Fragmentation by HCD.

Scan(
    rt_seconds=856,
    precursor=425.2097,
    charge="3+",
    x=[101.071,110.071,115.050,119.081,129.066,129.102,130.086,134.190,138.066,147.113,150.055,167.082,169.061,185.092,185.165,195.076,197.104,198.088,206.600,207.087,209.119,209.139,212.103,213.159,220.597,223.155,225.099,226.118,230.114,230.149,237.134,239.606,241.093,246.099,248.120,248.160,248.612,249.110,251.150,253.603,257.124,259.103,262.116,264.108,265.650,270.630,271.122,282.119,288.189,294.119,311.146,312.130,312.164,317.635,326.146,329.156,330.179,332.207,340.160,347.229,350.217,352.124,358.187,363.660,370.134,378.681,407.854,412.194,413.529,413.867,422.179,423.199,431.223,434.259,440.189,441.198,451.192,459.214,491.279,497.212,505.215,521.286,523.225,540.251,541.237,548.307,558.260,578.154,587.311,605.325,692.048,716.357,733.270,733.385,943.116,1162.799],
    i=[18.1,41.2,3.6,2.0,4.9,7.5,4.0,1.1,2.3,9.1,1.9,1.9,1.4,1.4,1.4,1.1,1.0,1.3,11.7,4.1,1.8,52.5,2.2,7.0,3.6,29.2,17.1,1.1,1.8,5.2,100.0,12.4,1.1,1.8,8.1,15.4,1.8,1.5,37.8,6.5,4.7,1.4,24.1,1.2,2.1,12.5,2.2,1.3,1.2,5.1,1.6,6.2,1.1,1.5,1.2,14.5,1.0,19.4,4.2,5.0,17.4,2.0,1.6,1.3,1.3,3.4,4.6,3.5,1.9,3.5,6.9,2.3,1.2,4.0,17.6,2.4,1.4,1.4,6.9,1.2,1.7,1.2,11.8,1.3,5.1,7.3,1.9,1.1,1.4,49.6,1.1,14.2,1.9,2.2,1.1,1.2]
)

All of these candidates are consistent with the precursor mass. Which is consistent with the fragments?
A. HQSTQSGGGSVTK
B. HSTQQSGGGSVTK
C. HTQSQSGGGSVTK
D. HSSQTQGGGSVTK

Answer: D
Matched b and y ions by option: 8 for A, 10 for B, 8 for C and 15 for D.

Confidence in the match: secure
Assigned peaks:
m/z 147.113: y1
m/z 248.160: y2
m/z 347.229: y3
m/z 434.259: y4
m/z 491.279: y5
m/z 548.307: y6
m/z 605.325: y7
m/z 733.385: y8
m/z 225.099: b2
m/z 312.130: b3
m/z 440.189: b4
m/z 220.597: b4++
m/z 541.237: b5
m/z 271.122: b5++
m/z 363.660: b7++
m/z 129.102: y1-H2O
m/z 130.086: y1-NH3
m/z 230.149: y2-H2O
m/z 209.119: y4-NH3++
m/z 265.650: y6-H2O++
m/z 587.311: y7-H2O
m/z 716.357: y8-NH3
m/z 358.187: y8-H2O++
m/z 207.087: b2-H2O
m/z 294.119: b3-H2O
m/z 422.179: b4-H2O
m/z 523.225: b5-H2O
m/z 262.116: b5-H2O++
m/z 326.146: b6-H2O++
m/z 505.215: b11-NH3++
m/z 197.104: a2
m/z 412.194: a4
m/z 259.103: int. GGGS
m/z 101.071: imm(Q)
m/z 110.071: imm(H)